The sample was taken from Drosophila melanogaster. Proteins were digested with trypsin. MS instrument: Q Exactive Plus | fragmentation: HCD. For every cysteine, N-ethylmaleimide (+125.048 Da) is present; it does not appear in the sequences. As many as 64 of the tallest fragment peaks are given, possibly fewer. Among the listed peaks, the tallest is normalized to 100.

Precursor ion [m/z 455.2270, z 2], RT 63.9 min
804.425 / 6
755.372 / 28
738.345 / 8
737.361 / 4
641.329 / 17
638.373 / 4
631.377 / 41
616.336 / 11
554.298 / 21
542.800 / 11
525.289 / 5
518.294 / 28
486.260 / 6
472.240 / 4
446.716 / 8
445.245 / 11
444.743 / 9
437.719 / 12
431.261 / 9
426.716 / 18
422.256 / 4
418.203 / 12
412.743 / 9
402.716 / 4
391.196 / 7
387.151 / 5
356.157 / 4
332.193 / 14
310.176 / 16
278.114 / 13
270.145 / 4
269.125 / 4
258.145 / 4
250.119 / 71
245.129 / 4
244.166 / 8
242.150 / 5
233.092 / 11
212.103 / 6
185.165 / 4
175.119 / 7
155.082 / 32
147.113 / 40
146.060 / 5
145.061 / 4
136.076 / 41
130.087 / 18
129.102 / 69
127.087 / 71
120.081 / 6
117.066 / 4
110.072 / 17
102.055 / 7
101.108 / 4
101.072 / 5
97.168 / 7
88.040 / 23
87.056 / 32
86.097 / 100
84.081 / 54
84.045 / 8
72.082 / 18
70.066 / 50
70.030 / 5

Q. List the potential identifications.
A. GPNSPFYK (near certain, 99%)

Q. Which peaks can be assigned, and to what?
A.
70.066 → immonium P
84.081 → immonium K-NH3
87.056 → immonium N
101.108 → immonium K
120.081 → immonium F
127.087 → a2
129.102 → y1-H2O
130.087 → y1-NH3
136.076 → immonium Y
147.113 → y1
155.082 → b2
269.125 → b3
310.176 → y2
356.157 → b4
418.203 → y7-NH3++
426.716 → y7++
446.716 → precursor-NH3++
554.298 → y4
641.329 → y5
737.361 → y6-H2O
738.345 → y6-NH3
755.372 → y6